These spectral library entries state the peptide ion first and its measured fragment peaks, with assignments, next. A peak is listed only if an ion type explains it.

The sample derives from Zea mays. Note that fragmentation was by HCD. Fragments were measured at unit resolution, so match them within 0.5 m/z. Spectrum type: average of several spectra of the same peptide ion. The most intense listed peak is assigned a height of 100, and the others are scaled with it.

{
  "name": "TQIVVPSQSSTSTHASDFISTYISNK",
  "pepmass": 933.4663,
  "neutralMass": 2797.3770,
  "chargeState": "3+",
  "data": [[136.14,7,"imm. Y"],[202.22,6,"a2"],[212.14,5,"b2-H2O"],[213.14,12,"b2-NH3"],[230.16,79,"b2"],[261.22,7,"y2"],[343.24,42,"b3"],[348.25,19,"y3"],[424.37,6,"b4-H2O"],[442.31,29,"b4"],[461.35,10,"y4"],[523.45,6,"b5-H2O"],[541.37,6,"b5"],[624.45,9,"y5"],[812.50,14,"y7"],[1072.65,11,"y9"],[1129.88,100,"y21^2"],[1179.37,24,"y22^2"],[1187.66,7,"y10"],[1228.97,13,"y23^2"],[1274.72,7,"y11"],[1285.52,9,"y24^2"],[1345.78,8,"y12"],[1346.80,6,"y12+i"],[1482.88,7,"y13"],[1483.87,6,"y13+i"]]
}
Probability correct: 99%

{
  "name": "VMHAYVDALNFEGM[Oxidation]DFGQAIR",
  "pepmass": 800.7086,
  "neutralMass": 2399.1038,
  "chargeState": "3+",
  "data": [[175.13,45,"y1"],[368.24,33,"b3"],[439.33,49,"b4"],[544.39,62,"y5"],[570.38,31,"y10^2"],[602.47,33,"b5"],[691.47,65,"y6"],[692.48,31,"y6+i"],[701.42,32,"b6"],[806.60,81,"y7"],[807.55,51,"y7+i"],[816.44,50,"b7"],[887.51,100,"b8"],[888.39,64,"b8+i"],[936.56,39,"y8-NH3"],[1000.54,38,"b9"],[1010.59,91,"y9"],[1011.73,44,"y9+i"],[1114.70,40,"b10"]]
}
Probability correct: 99%